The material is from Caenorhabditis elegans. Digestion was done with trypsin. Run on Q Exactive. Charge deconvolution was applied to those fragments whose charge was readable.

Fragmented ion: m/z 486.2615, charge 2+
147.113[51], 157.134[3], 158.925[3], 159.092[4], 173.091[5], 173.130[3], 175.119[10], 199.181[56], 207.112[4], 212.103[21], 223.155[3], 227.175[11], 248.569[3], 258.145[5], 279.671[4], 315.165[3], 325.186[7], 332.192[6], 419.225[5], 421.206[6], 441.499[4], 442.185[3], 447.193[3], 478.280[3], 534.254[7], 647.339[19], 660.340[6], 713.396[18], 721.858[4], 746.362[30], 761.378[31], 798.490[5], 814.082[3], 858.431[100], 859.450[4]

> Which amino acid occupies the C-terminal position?
K, lysine.

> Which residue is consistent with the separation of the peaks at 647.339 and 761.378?
Spacing 114.039 -> asparagine (N), residue mass 114.043.

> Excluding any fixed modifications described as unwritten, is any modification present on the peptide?
Nope.

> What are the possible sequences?
#1 IPNLDSNAK (prob. 99%)

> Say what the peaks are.
147.113 (y1); 212.103 (int. PN); 315.165 (y3-NH3); 325.186 (b3); 332.192 (y3); 419.225 (y4); 421.206 (y8-NH3²⁺); 534.254 (y5); 647.339 (y6); 761.378 (y7); 858.431 (y8)

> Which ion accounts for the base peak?
What appears at m/z 858.431 is y8, namely the last 8 residues (PNLDSNAK), charge 1+.

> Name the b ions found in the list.
b3.

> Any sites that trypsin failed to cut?
No missed sites.